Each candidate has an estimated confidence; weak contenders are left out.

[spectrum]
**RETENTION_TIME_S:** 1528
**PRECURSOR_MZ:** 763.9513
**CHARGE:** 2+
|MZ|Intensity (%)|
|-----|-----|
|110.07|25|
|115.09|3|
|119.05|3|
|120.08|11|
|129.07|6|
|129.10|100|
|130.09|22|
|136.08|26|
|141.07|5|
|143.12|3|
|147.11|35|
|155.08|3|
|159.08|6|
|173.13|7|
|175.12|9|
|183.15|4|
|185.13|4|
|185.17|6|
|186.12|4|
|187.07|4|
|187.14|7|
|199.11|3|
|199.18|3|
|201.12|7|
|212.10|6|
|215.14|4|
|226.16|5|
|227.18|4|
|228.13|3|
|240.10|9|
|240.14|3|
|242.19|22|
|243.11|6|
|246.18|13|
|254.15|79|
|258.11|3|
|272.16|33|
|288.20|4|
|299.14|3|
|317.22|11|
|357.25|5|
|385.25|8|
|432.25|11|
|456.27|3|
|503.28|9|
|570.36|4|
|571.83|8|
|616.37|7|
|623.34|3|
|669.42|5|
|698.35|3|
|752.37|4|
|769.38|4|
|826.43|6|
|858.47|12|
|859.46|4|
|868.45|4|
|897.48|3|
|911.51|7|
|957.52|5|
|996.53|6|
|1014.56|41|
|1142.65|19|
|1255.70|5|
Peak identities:
  147.11 y1 +K
  246.18 y2 +V
  317.22 y3 +A
  432.25 y4 +D
  503.28 y5 +A
  616.37 y6 +L
  858.47 y8 +NQ
  1014.56 y10 +GV
  1142.65 y11 +K
  571.83 y11++
  159.08 b2 +AS
  272.16 b3 +I
  385.25 b4 +L
  570.36 b6 +KG
  669.42 b7 +V
  456.27 b9++ +NQ
  129.10 y1-H2O
  130.09 y1-NH3
  141.07 b2-H2O
  254.15 b3-H2O
  357.25 a4
  173.13 int. SI-CO
  185.13 int. LA
  186.12 int. KG
  187.07 int. AD
  199.18 int. IL-CO
  201.12 int. SI
  227.18 int. IL
  242.19 int. LK
  243.11 int. NQ
  258.11 int. ADA
Rank 1: ASILKGVNQLADAVK
Certainty: high, 99%
Mods: none
Elemental formula: C67H119N19O21
Calculated mass: 1525.8828 Da
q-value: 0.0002
Protein: Chaperonin GroEL (groEL, A0A0K2G9S5)
Protein positions: 13-27
Protein's organism: Nitrospira moscoviensis
Measured neutral mass: 1525.888 Da
Order not shown by the fragments: A1-S2, N8-Q9

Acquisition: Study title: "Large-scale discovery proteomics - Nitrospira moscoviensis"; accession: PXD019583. Sample species: Nitrospira moscoviensis. The digestion used trypsin. The mass spectrometer used for acquisition was Q Exactive.